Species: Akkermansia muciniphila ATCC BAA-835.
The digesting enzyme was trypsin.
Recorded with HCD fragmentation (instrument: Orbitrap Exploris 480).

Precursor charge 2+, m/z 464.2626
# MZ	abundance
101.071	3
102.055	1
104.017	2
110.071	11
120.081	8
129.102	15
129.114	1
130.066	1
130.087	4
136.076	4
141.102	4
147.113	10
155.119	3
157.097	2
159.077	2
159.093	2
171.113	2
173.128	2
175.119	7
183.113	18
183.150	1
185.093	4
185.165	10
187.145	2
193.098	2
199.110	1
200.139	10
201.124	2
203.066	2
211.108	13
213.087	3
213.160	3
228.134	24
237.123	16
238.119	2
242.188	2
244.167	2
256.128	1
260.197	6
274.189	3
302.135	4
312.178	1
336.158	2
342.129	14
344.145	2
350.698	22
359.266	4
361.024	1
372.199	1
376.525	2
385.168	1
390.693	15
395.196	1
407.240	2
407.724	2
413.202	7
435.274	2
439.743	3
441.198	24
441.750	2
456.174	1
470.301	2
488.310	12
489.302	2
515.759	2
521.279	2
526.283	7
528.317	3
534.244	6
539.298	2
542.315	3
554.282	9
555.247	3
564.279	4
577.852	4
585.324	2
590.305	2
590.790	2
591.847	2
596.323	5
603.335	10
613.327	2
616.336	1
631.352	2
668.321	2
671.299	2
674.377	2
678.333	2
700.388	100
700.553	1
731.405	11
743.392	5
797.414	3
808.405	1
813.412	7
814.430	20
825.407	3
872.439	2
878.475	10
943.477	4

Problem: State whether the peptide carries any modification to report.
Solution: None.

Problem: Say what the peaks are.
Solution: 147.113 = y1+ +K; 260.197 = y2+ +L; 359.266 = y3+ +V; 488.310 = y4+ +E; 603.335 = y5+ +D; 700.388 = y6+ +P; 350.698 = y6++; 814.430 = y7+ +N; 228.134 = b2+ +IN; 668.321 = b6+; 129.102 = y1-H2O+; 130.087 = y1-NH3+; 242.188 = y2-H2O+; 470.301 = y4-H2O+; 585.324 = y5-H2O+; 211.108 = b2-NH3+; 200.139 = a2+; 185.093 = internal-PD-CO; 185.165 = internal-VL-CO; 213.087 = internal-PD; 213.160 = internal-VL; 342.129 = internal-PDE; 344.145 = internal-DEV; 441.198 = internal-PDEV; 456.174 = internal-NPDE; 554.282 = internal-PDEVL; 102.055 = imm(E)

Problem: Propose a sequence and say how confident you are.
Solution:
1. INPDEVLK	99%
Likely co-fragmented peptide: TYPSAEFGLNHR, 3+, precursor 464.56. Ions: 175.119 = y1+; 312.178 = y2+; 596.323 = y5+; 743.392 = y6+; 872.439 = y7+; 943.477 = y8+